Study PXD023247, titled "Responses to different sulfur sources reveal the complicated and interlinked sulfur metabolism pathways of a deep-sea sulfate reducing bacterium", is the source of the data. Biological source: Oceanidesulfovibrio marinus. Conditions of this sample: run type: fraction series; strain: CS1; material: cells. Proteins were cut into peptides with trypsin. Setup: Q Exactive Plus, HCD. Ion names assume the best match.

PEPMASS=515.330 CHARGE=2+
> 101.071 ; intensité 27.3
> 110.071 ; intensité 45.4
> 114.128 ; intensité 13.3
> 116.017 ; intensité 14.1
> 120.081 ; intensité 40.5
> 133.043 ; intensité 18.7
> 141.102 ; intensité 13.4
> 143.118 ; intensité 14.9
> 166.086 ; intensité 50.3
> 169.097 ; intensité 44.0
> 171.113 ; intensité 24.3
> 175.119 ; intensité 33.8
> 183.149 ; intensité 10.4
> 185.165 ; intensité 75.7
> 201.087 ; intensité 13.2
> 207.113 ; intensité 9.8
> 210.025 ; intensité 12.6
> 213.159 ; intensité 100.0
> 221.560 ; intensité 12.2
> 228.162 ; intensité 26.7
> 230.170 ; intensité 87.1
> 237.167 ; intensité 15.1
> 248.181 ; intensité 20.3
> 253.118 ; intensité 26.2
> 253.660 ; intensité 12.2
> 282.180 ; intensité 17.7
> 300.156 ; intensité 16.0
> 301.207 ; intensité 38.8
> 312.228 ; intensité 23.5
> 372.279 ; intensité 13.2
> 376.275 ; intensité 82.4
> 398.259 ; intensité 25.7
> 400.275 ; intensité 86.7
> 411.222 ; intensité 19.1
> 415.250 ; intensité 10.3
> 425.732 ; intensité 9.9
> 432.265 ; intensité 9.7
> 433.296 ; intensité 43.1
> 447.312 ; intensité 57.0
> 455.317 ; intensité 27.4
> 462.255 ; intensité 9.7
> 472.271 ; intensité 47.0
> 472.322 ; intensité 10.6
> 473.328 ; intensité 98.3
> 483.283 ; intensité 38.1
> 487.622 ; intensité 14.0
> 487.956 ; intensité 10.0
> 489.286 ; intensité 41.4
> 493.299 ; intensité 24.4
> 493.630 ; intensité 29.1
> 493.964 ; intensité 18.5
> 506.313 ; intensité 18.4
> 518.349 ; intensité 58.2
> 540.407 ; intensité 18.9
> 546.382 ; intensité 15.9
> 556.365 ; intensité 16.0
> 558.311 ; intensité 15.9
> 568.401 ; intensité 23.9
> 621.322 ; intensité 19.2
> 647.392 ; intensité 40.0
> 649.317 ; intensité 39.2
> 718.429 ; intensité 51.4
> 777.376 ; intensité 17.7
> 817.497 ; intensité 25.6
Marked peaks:
ion	m/z
y1+ +K(+229.16)	376.275
y2+ +A	447.312
y3+ +A	518.349
y4+ +E	647.392
y5+ +A	718.429
y6+ +V	817.497
b2+ +VI	213.159
b3+ +V	312.228
a2+	185.165
int VAE	300.156
whole tag	230.170
Ranked matches:
* VIVAEAAK(+229.16) (prob. 0.99)
PTMs: a TMT 6/10/11-plex tag on K8
Molecular formula: C44[13C]4H85N10[15N]O13
Intensity explained: 32%
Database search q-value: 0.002
Neutral mass: 1028.645 Da
Order not fixed by the main ion series: V1-I2